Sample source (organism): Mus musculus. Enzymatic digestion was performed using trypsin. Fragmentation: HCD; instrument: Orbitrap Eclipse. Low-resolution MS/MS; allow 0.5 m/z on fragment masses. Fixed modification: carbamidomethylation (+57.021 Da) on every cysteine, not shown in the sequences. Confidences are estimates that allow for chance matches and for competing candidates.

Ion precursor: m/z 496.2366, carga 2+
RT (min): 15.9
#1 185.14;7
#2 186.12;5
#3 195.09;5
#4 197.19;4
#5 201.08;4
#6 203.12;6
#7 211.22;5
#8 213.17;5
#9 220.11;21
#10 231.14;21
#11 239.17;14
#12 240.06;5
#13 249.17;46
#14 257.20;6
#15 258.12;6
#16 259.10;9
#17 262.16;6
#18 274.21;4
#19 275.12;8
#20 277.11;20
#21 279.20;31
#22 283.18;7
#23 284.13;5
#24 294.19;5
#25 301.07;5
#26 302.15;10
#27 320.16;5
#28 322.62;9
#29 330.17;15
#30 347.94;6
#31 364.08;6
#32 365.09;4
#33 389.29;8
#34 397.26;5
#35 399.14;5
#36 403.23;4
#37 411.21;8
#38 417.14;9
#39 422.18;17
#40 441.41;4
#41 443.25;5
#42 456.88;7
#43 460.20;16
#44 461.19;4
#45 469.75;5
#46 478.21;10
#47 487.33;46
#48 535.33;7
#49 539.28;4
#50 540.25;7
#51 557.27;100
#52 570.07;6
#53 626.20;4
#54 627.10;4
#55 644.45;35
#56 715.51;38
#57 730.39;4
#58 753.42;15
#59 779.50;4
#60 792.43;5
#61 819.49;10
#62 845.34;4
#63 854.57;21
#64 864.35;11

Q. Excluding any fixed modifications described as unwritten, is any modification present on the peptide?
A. No, nothing to report.

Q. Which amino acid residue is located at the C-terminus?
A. Lysine, written K.

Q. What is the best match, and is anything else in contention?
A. HTAFICDK
Confidence: 99%

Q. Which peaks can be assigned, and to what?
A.
211.22	a_2
239.17	b_2
262.16	y_2
422.18	y_3
487.33	parent-H2O++
535.33	y_4
730.39	b_6
753.42	y_6
845.34	b_7
854.57	y_7

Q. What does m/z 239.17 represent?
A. Assignment for m/z 239.17: b_2, i.e. the first 2 residues (HT), charge 1+.

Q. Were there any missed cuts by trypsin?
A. None were missed.

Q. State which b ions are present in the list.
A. b2, b6 and b7.